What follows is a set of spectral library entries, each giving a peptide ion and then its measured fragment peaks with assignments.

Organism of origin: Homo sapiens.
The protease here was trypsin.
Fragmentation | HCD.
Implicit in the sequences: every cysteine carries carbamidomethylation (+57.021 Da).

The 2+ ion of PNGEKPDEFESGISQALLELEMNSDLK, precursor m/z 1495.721
129.102 (524) y1-H2O+
138.055 (79)
147.112 (141) y1+
167.081 (66)
172.071 (73) internal NG
212.102 (339) b2+
240.133 (119)
243.133 (115) internal LE
260.196 (368) y2+
269.124 (279) b3+
301.113 (142) internal NGE
317.108 (88) internal NSD
342.128 (89) internal PDE
353.144 (207)
370.171 (208) a4+
375.223 (150) y3+
380.155 (89) b4-H2O+
381.139 (312) b4-NH3+
398.166 (999) b4+
448.148 (99) internal MNSD
462.254 (317) y4+
489.195 (73) internal PDEF
508.250 (129) b5-H2O+
509.232 (114) b5-NH3+
526.260 (799) b5+
559.271 (87) y5-NH3+
576.297 (477) y5+
618.238 (79) internal PDEFE
690.266 (70)
707.337 (656) y6+
738.340 (418) b7+
818.369 (89) y7-H2O+
836.379 (572) y7+
867.381 (228) b8+
875.376 (81)
932.395 (78)
949.463 (584) y8+
1014.450 (194) b9+
1060.493 (89) y9-H2O+
1078.506 (511) y9+
1143.491 (275) b10+
1191.590 (363) y10+
1230.520 (110) b11+
1287.534 (72) b12+
1297.137 (96) y23++
1297.639 (172) y23++ iso1
1304.674 (235) y11+
1366.618 (173)
1375.710 (205) y12+
1390.670 (123)
1400.627 (258) b13+
1478.199 (75)
1486.716 (136) prec-H2O++
1487.208 (340) prec-NH3++
1488.674 (79)
1590.800 (259) y14+
1615.714 (82) b15+
1686.756 (111) b16+
1760.906 (89) y16+
1799.838 (104) b17+
1847.935 (95) y17+
1848.936 (117) y17+ iso1
1912.921 (82) b18+
2042.966 (78)
P(correct): 99%

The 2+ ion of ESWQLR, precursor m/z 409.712
116.071 (21)
120.081 (30)
126.055 (88)
130.065 (104)
132.081 (86)
154.050 (27)
156.114 (14)
157.109 (10) y1-H2O+
158.093 (61) y1-NH3+
159.092 (780) imm W
169.076 (13)
170.046 (10)
170.060 (204)
171.077 (157)
175.119 (509) y1+
181.062 (20)
187.087 (331)
189.087 (54) a2+
198.087 (10)
199.072 (122) b2-H2O+
204.114 (72)
211.087 (22)
217.081 (12) b2+
228.114 (23)
234.124 (29)
246.124 (25) internal SW-CO
256.110 (12) internal SW-H2O
271.177 (42) y2-NH3+
274.118 (45) internal SW
284.103 (14)
284.648 (29)
288.204 (999) y2+
293.162 (11) y4-NH3++
298.119 (92)
315.146 (157) internal WQ
339.146 (50)
348.967 (11)
349.131 (35)
357.156 (86)
367.141 (209)
385.151 (157) b3-H2O+
398.251 (66) y3-H2O+
399.236 (399) y3-NH3+
402.179 (70) internal SWQ
416.262 (711) y3+
471.271 (29)
488.284 (12)
495.197 (20)
513.212 (49) b4-H2O+
559.323 (66)
567.305 (24)
585.314 (54) y4-NH3+
602.343 (333) y4+
654.325 (32)
689.376 (48) y5+
P(correct): 99%

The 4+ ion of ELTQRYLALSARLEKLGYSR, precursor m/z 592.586
120.081 (63)
136.076 (232) imm Y
170.092 (36)
175.119 (66) y1+
197.129 (124)
207.113 (37)
215.139 (292) a2+
239.095 (157)
243.134 (81) b2+
272.171 (132)
285.010 (195)
299.062 (153)
305.667 (55) b5-H2O++
355.070 (999)
356.069 (79)
373.203 (92)
415.037 (57)
418.994 (34)
465.268 (52)
482.235 (327) y4+
488.952 (81)
545.269 (97)
575.307 (59)
583.831 (36)
584.076 (73)
588.081 (309) prec-H2O++++
588.332 (380) b10++
588.582 (392)
595.321 (105) y5+
596.844 (77) y10++
610.331 (205) b5-H2O+
623.697 (69)
632.701 (64) y16+++
640.358 (512) y11++
675.386 (107) y17+++
675.720 (184) y17+++ iso1
688.375 (65)
689.363 (82)
696.899 (343) y12++
697.402 (451) y12++ iso1
703.390 (34)
703.731 (60)
709.067 (652) y18+++
709.401 (964) y18+++ iso1
722.374 (101)
723.400 (66)
724.406 (89)
732.420 (553) y13++
746.766 (35) y19+++
747.096 (116)
770.395 (34)
773.391 (134) b6-H2O+
778.879 (34)
788.959 (90) y14++
791.406 (62) b6+
808.265 (50)
855.493 (56)
878.006 (54) b15-H2O++
878.496 (105) b15-NH3++
886.491 (63)
887.004 (58) b15++
887.495 (134)
957.516 (115) b8-H2O+
975.531 (82) b8+
P(correct): 99%